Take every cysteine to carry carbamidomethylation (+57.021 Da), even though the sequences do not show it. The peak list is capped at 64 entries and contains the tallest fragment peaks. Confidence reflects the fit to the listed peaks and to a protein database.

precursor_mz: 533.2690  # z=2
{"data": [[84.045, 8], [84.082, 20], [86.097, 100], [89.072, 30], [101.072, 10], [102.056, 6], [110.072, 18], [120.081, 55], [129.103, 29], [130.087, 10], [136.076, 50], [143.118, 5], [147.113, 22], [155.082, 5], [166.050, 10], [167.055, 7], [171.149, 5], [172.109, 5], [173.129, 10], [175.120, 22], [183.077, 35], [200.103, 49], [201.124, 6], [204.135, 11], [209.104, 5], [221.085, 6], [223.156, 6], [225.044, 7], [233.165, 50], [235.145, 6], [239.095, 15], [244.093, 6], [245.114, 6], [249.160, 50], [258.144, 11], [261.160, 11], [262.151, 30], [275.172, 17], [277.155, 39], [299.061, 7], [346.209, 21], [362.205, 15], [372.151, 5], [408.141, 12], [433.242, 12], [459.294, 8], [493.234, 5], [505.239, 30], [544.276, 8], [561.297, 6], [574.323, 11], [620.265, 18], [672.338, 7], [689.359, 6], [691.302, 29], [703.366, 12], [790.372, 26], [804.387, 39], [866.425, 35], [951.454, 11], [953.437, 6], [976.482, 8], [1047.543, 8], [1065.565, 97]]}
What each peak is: 175.12 [y1 +R] | 262.15 [y2 +S] | 505.24 [y5 +AGD] | 277.16 [b2 +IY] | 561.30 [b5 +VAN] | 689.36 [b7 +AG] | 804.39 [b8 +D] | 544.28 [b5-NH3] | 672.34 [b7-NH3] | 249.16 [a2] | 244.09 [int AGD] | 86.10 [immonium L/I] | 136.08 [immonium Y]
Assignment: IYVANAGDSR (leaning, 65%); else AQYEDIAQK (doubtful, 15%)
Measured neutral mass: 1064.523 Da

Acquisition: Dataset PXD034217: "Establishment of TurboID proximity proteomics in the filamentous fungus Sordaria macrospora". organism=Sordaria macrospora. Proteins were cut into peptides with trypsin. The data come from Q Exactive HF. Peaks come from MaxQuant's processed lists, in which most multiply charged fragments are given as 1+.